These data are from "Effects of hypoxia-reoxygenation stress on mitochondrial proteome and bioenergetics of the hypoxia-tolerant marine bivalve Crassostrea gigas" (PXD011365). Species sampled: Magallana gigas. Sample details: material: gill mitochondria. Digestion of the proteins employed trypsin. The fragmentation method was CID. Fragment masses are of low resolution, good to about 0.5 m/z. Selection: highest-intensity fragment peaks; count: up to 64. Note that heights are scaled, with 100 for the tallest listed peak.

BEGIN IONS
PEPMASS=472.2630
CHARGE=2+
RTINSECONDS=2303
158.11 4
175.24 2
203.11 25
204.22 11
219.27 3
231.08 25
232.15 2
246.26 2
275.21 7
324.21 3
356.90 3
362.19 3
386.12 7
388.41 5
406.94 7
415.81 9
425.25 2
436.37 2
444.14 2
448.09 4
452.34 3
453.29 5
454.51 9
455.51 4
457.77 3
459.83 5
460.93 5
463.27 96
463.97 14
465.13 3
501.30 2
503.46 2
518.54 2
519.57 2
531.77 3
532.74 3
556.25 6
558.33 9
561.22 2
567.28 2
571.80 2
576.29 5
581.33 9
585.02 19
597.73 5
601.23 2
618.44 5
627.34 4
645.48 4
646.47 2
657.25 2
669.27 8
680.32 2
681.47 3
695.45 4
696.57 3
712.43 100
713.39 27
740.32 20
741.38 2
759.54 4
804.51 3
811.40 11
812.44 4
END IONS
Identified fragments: 275.21 [y3 +AGK]; 558.33 [y6 +GLL]; 645.48 [y7 +S]; 759.54 [y8 +N]; 415.81 [y9++ +A]; 386.12 [b4]; 556.25 [b6 +GL]; 669.27 [b7 +L]; 740.32 [b8 +A]; 627.34 [y7-H2O]; 425.25 [b5-H2O]; 463.27 [precursor-H2O++]; 646.47 [y7 isotope]
Likeliest peptide: [+42.0106]-AANSGLLAGK, confident
Modifications: acetylation on the N-terminus; Observed mass: 942.511 Da; Residues whose order the peaks leave open: G5-L6, G9-K10